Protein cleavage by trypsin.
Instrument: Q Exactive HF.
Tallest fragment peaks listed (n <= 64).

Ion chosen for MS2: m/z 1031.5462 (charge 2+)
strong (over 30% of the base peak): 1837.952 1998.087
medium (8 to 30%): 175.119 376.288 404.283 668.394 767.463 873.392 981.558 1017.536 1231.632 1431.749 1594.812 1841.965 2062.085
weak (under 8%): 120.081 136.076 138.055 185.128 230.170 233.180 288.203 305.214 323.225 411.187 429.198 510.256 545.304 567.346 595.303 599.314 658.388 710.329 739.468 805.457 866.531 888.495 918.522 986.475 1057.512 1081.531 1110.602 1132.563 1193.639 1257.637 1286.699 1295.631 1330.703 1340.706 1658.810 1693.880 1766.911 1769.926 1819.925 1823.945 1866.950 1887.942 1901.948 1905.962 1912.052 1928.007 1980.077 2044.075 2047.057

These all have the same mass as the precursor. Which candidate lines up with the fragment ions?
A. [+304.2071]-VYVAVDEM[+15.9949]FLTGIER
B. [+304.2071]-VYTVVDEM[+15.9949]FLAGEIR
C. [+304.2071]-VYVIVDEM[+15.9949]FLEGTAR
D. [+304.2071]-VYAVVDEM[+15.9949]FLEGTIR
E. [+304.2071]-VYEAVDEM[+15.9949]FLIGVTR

B, i.e. [+304.2071]-VYTVVDEM[+15.9949]FLAGEIR. Matches (b and y ions) = 5 for A, 16 for B, 5 for C, 6 for D and 5 for E.

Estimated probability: 99%
Ions assigned: 2062.085 is precursor, 404.283 is b1, 1017.536 is y9-CH4SO, 1594.812 is y14-CH4SO, 376.288 is a1, 981.558 is b6, 767.463 is b4, 1431.749 is y13-CH4SO, 1231.632 is y11-CH4SO, 668.394 is b3, 175.119 is y1, 866.531 is b5, 567.346 is b2, 288.203 is y2, 305.214 is whole tag, 1132.563 is y10-CH4SO, 136.076 is imm. Y, 1330.703 is y12-CH4SO, 1110.602 is b7, 888.495 is y8-CH4SO, 1081.531 is y9, 1658.810 is y14, 805.457 is y7, 1193.639 is b8-CH4SO, 120.081 is imm. F, 1295.631 is y11, 1340.706 is b9-CH4SO, 545.304 is y5, 1257.637 is b8, 658.388 is y6, 739.468 is a4